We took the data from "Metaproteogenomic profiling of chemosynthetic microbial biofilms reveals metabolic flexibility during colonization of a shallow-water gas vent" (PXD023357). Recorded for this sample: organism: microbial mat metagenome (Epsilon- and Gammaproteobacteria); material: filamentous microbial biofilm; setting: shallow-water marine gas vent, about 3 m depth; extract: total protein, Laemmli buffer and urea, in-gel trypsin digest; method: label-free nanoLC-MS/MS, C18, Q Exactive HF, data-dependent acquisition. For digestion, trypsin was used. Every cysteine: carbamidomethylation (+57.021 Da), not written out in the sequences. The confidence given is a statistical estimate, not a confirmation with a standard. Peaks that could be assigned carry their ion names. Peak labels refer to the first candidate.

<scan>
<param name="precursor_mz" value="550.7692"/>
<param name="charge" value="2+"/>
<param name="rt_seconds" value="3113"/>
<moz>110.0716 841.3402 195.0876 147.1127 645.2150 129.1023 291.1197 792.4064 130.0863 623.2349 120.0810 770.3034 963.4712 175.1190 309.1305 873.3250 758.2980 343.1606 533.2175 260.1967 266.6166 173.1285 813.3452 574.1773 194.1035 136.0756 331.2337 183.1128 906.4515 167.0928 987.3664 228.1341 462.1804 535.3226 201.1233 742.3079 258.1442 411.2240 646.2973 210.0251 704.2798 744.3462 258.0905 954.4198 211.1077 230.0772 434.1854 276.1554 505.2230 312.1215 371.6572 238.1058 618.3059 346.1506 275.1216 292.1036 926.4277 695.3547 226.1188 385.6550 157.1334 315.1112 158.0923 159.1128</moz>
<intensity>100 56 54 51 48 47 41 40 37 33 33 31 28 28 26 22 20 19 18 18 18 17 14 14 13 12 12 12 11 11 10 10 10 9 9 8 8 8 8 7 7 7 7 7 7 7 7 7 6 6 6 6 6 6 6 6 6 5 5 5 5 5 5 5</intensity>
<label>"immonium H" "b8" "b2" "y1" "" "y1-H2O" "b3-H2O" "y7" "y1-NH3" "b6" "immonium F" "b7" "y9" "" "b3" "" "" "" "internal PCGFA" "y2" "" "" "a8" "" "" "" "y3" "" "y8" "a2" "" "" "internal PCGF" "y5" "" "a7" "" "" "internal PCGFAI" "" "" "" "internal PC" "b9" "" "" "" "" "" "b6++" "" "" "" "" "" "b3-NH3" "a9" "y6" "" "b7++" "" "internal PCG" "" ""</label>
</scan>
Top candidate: HGNPCGFAIK
Confidence: 99%
Also possible: n/a
Theoretical neutral mass: 1099.5233 Da
Precursor error: +0.5 ppm
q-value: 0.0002
Residues whose order the peaks leave open: none